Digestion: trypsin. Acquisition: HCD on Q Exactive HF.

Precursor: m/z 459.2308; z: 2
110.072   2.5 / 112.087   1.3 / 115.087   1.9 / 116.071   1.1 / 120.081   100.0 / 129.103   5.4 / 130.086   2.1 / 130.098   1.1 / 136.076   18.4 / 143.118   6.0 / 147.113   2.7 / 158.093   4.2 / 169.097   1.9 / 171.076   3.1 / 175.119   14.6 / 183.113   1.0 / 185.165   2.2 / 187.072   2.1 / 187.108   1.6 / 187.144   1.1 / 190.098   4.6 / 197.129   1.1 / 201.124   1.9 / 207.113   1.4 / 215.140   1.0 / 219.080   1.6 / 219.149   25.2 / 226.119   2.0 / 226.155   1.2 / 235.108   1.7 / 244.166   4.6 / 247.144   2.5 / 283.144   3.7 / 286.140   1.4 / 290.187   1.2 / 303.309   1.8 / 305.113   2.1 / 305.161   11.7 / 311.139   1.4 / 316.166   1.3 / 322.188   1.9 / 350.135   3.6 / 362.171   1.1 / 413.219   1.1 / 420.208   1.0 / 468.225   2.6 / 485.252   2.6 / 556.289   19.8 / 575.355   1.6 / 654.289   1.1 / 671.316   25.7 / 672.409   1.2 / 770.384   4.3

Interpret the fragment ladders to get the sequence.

Neutral precursor mass: 916.447 Da, from m/z 459.2308 at charge 2+.

Stepping through the y ions from the C-terminus, beginning from water plus a proton (19.018):
y1 175.119: +156.101 = R
y2 322.188: +147.069 = F
y3 485.252: +163.064 = Y
y4 556.289: +71.037 = A
y5 671.316: +115.027 = D
y6 770.384: +99.068 = V
How far from the last y ion to MH+? 147.07 = F

b fragments, read from the N-terminus, starting with one proton (1.007):
b2 247.144: +246.137 = tentatively F + V, order unknown
b3 362.171: +115.027 = D

Matched to FVDAYFR, 916.444 Da calc.

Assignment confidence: almost certain, 99%
Peak identities: 112.087 -> R-NH3 immonium; 120.081 -> F immonium; 136.076 -> Y immonium; 158.093 -> y1-NH3+; 175.119 -> y1+; 187.072 -> internal-DA; 207.113 -> internal-AY-CO; 219.149 -> a2+; 235.108 -> internal-AY; 247.144 -> b2+; 283.144 -> internal-YF-CO; 286.140 -> internal-VDA; 305.161 -> y2-NH3+; 311.139 -> internal-YF; 322.188 -> y2+; 350.135 -> internal-DAY; 362.171 -> b3+; 468.225 -> y3-NH3+; 485.252 -> y3+; 556.289 -> y4+; 654.289 -> y5-NH3+; 671.316 -> y5+; 770.384 -> y6+